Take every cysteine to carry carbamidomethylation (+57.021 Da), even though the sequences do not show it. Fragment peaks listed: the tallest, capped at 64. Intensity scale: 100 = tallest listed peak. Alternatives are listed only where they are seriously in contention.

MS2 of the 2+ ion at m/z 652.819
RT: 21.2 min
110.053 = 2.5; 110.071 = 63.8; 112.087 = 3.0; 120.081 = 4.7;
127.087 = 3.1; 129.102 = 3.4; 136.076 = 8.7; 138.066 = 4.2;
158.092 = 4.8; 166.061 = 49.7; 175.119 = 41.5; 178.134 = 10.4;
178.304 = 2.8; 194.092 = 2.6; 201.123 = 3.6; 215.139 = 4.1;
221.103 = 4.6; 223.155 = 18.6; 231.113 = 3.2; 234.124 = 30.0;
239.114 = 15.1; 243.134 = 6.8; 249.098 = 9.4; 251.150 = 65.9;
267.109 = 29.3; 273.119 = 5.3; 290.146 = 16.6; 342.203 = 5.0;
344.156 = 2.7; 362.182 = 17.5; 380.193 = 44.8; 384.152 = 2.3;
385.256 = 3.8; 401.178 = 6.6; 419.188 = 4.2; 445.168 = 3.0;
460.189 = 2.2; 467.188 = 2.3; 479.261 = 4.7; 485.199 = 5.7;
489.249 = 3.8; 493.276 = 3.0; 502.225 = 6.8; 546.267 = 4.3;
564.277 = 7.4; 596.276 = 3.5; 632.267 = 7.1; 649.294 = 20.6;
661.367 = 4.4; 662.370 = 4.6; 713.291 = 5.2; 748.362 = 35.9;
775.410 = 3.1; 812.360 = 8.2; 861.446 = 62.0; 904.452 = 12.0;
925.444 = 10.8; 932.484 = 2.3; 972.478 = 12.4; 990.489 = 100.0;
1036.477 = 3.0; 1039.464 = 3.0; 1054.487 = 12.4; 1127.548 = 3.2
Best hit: IHEIVFM[+15.9949]EDR - firm, 99%
Mods: oxidation on M7 | Theoretical neutral mass: 1303.6231 Da | Intensity explained: 68% | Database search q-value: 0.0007 | Protein's organism: Scylla paramamosain | Measured neutral mass: 1303.623 Da
Fragment assignments: [(990.489, "y8-CH4SO"), (251.150, "b2"), (110.071, "imm(H)"), (861.446, "y7-CH4SO"), (380.193, "b3"), (175.119, "y1"), (748.362, "y6-CH4SO"), (649.294, "y5-CH4SO"), (223.155, "a2"), (362.182, "b3-H2O"), (290.146, "y2"), (1054.487, "y8"), (925.444, "y7"), (812.360, "y6"), (564.277, "y9-CH4SO²⁺"), (502.225, "y4-CH4SO"), (401.178, "y3-H2O"), (273.119, "y2-NH3"), (713.291, "y5"), (342.203, "internal EIV"), (158.092, "y1-NH3"), (479.261, "internal HEIV"), (120.081, "imm(F)"), (419.188, "y3"), (596.276, "y9²⁺"), (1127.548, "y9-CH4SO"), (112.087, "imm(R-NH3)"), (1036.477, "y8-H2O"), (493.276, "b4")]

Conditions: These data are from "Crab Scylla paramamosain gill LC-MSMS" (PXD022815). Sample from Scylla paramamosain. The sample was digested using trypsin. How were the spectra acquired? On Orbitrap Fusion Lumos, using HCD.